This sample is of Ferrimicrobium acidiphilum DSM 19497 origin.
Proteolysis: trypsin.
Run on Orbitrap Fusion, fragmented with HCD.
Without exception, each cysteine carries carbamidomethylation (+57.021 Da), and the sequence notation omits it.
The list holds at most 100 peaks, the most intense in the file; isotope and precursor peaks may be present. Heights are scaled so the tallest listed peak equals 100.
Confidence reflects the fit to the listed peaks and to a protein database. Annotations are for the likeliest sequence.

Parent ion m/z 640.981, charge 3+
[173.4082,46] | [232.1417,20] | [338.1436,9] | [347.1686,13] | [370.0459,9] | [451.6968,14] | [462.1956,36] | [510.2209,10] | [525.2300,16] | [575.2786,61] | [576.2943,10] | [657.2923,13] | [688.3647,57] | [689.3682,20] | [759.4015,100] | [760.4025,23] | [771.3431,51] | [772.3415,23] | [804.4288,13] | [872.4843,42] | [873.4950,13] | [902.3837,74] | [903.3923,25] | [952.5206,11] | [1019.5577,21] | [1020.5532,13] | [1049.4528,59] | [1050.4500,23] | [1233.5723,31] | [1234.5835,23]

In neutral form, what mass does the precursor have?
The neutral mass is 1919.921 Da, from (m/z − 1.00728) × 3.

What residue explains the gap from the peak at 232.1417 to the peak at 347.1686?
The gap equals 115.0269 and corresponds to aspartate (D), which has a residue mass of 115.0269.

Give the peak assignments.
y2 (232.1417); y3 (347.1686); y4 (462.1956); y5 (575.2786); y6 (688.3647); y7 (759.4015); y8 (872.4843); y9 (1019.5577); b7 (771.3431); b8 (902.3837); b8²⁺ (451.6968); b9 (1049.4528); b9²⁺ (525.2300); b11 (1233.5723); y6+i (689.3682); y7+i (760.4025); b7+i (772.3415); y8+i (873.4950); b8+i (903.3923); y9+i (1020.5532); b9+i (1050.4500); b11+i (1234.5835)

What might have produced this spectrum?
AHSDVFNMFLAILDDGR - very strong

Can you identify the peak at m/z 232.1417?
The identity of the m/z 232.1417 peak is y2: the last 2 residues (GR), charge 1+.